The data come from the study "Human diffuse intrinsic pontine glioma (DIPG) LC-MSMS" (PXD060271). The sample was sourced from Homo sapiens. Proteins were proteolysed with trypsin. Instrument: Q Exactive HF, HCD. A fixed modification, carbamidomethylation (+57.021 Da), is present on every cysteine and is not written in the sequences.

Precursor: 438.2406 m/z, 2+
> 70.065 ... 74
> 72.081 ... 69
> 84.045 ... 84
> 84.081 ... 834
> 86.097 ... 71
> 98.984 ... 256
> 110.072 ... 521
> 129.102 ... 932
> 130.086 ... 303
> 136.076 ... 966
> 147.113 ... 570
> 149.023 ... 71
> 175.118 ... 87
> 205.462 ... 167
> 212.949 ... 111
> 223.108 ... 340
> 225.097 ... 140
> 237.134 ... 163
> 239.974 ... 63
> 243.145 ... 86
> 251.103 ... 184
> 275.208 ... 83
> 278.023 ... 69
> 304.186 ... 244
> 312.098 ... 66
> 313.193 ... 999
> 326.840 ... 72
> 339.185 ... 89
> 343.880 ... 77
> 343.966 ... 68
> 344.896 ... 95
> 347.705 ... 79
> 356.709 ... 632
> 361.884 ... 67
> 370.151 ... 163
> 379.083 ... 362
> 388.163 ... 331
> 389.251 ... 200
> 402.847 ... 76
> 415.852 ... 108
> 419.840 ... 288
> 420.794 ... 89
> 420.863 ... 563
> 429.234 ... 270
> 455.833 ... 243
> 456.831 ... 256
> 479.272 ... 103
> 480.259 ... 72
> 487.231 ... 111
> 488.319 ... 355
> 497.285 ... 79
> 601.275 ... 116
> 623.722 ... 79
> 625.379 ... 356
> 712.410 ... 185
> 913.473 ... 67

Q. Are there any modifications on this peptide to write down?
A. No modifications to list.

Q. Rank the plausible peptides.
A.
1. YSHVNKK - firm, 99%

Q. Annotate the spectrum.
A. y1 +K at 147.113, y2 +K at 275.208, y3 +N at 389.251, y4 +V at 488.319, y5 +H at 625.379, y5²⁺ at 313.193, y6 +S at 712.410, y6²⁺ at 356.709, b2 +YS at 251.103, b3 +H at 388.163, b4 +V at 487.231, b5 +N at 601.275, y1-H2O at 129.102, y1-NH3 at 130.086, y6-H2O²⁺ at 347.705, b3-H2O at 370.151, a2 at 223.108, p-H2O²⁺ at 429.234, internal SH at 225.097, internal HV at 237.134, internal NK at 243.145, internal HVNK at 479.272, imm V at 72.081, imm K-NH3 at 84.081, imm H at 110.072, imm Y at 136.076

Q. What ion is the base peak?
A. That's y5²⁺ at m/z 313.193, in other words the last 5 residues (HVNKK), charge 2+.

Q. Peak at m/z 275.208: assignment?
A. Identity of m/z 275.208: y2 - the last 2 residues (KK), charge 1+.

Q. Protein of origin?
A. Structural maintenance of chromosomes protein 3 (SMC3, Q9UQE7), residues 979 to 985.